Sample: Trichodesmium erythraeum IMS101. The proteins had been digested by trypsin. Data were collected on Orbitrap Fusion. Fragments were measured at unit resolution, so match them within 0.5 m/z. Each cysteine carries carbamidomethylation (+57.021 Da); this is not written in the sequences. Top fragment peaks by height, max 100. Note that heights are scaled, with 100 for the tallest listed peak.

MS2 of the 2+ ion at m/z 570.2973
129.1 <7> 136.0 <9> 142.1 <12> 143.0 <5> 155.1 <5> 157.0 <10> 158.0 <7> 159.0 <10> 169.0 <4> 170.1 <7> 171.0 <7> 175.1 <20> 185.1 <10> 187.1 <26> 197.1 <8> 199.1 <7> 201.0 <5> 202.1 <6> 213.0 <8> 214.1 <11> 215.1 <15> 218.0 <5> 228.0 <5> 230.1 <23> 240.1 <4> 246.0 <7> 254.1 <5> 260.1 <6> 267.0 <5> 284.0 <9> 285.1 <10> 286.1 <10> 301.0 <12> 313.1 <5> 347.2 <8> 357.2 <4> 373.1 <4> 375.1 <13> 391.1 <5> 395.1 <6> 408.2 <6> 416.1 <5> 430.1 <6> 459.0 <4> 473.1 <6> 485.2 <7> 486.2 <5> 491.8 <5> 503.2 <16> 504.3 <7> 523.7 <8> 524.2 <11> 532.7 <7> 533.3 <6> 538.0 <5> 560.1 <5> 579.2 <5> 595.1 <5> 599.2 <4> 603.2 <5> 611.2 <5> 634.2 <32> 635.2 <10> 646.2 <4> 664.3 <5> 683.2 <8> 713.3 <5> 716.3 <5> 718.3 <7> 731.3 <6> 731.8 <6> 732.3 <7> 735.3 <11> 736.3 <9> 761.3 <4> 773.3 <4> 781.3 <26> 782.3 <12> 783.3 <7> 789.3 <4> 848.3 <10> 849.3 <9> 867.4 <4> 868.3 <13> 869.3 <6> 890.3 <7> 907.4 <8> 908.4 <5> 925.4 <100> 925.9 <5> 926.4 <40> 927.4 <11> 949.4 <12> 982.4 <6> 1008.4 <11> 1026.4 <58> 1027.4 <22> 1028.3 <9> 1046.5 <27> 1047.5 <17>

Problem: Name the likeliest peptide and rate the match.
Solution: ITGSFMQLSR
Posterior probability: 99%
Alternative assignments: n/a

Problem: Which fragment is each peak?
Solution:
y8+: 925.4
y9+: 1026.4
y5+: 634.2
a2+: 187.1
y6+: 781.3
y9+ iso1: 1027.4
y1+: 175.1
y4+: 503.2
b2+: 215.1
y3+: 375.1
y7+: 868.3
y6+ iso1: 782.3
y9-H2O+: 1008.4
y5+ iso1: 635.2
y1-H2O+: 157.0
y8-H2O+: 907.4
b2-H2O+: 197.1
y4+ iso1: 504.3
y4-H2O+: 485.2
y7+ iso1: 869.3
b3-H2O+: 254.1
y3-H2O+: 357.2

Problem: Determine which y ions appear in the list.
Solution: y1, y3, y4, y5, y6, y7, y8 and y9.

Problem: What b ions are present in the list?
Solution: b2.

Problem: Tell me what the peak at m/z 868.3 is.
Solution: For m/z 868.3, the assignment is y7+: the last 7 residues (SFMQLSR), charge 1+.

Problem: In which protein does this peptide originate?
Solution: Uncharacterized protein (Tery_4120, Q10X96), residues 1481 to 1490.